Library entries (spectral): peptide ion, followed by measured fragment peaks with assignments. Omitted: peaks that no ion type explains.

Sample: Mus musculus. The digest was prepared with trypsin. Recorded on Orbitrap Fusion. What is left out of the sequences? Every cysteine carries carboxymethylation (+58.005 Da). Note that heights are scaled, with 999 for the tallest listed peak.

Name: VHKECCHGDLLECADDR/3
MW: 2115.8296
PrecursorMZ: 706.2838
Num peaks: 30
175.119 386 y1
209.139 191 a2
237.134 999 b2
266.159 57 int HK
290.146 771 y2
365.230 67 b3
476.211 110 y4
505.691 75 b8 2+
563.208 333 b9 2+
619.753 200 b10 2+
637.224 361 y5
651.273 120 y11 2+
673.261 415 y16 3+
676.285 108 b11 2+
740.811 161 b12 2+
748.251 120 y6-H2O
766.267 736 y6
867.805 83 y14-H2O 2+
876.810 255 y14 2+
879.349 490 y7
914.351 130 b15 2+
931.853 63 y15-H2O 2+
932.345 81 y15-NH3 2+
940.857 958 y15 2+
992.438 309 y8
1009.382 60 y16 2+
1010.380 73 b8
1107.461 148 y9
1164.481 387 y10
1238.483 62 b10
Certainty: 99%

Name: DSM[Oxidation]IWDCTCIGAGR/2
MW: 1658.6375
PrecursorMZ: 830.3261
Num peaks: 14
332.091 233 b3-H2O
350.102 638 b3
360.199 198 y4
435.192 64 a4
463.187 141 b4
634.299 81 y6
649.272 68 b5
735.346 111 y7
798.324 75 precursor-CH4SO 2+
896.359 290 y8
1011.386 622 y9
1197.462 999 y10
1310.544 175 y11
1311.542 189 y11 M+1
Certainty: 99%

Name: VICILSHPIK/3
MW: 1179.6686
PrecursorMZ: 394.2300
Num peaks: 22
110.071 91 imm(H)
129.102 66 y1-H2O
130.086 65 y1-NH3
147.113 120 y1
183.149 81 int PI-CO
185.165 434 a2
211.144 40 int PI
213.161 53 b2
247.111 999 int IC-CO
260.197 32 y2
275.106 235 int IC
338.183 115 int LSH
339.240 40 y3-H2O
347.716 38 y6 2+
357.251 426 y3
476.299 58 y4-H2O
494.312 78 y4
581.344 180 y5
582.339 52 b5-H2O
694.428 460 y6
807.510 106 y7
968.525 95 y8
Certainty: 99%

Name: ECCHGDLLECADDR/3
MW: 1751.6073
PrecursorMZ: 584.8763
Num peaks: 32
158.091 30 y1-NH3
175.118 249 y1
243.133 49 int LE
263.067 36 a2
273.054 62 b2-H2O
273.119 41 y2-NH3
290.145 566 y2
291.064 34 b2
310.113 37 y5-H2O 2+
319.117 39 y5 2+
372.089 43 b6-H2O 2+
405.173 290 y3
437.639 35 b7 2+
476.210 420 y4
571.128 30 b4-H2O
589.139 41 b4
628.146 42 b5-H2O
637.226 999 y5
743.179 524 b6-H2O
748.259 255 y6-H2O
761.188 359 b6
766.269 987 y6
846.279 173 a7
856.261 388 b7-H2O
874.272 728 b7
879.352 83 y7
959.358 56 a8
969.344 100 b8-H2O
987.361 238 b8
1098.382 55 b9-H2O
1116.401 65 b9
1117.410 91 b9 M+1
Certainty: 99%